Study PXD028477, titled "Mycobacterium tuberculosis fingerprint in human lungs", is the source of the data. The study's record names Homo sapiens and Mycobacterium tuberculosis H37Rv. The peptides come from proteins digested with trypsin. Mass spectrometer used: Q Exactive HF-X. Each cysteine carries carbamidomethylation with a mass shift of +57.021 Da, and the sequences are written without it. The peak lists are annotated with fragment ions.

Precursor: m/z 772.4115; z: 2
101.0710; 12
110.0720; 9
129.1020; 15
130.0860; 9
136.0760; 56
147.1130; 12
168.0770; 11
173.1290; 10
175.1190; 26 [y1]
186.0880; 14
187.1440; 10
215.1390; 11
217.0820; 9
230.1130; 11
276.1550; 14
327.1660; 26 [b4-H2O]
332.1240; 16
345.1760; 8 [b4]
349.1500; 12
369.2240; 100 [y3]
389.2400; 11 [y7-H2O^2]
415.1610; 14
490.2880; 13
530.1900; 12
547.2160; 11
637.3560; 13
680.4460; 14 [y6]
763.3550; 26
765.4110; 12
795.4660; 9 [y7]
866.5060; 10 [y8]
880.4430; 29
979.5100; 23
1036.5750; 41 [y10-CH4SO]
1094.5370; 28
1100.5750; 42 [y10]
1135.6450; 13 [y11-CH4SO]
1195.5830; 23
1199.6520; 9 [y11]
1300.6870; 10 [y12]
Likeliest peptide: SGVTVSM[+15.9949]ADVLVPPR (99%)
Chemical formula: C66H114N18O22S | Error: +0.6 ppm | Explained intensity: 42% | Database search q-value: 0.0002 | Species: Mycobacterium tuberculosis | Order taken from the database: S1-V3, S6-M7, V10-V12
Probable co-eluting peptide: QGYTDVDQFTLEK/2 at m/z 772.37, with y1 147.1130; b2 186.0880; y2 276.1550; b3 349.1500; y4 490.2880; y5 637.3560; y6 765.4110; y7 880.4430; y8 979.5100; y9 1094.5370; y10 1195.5830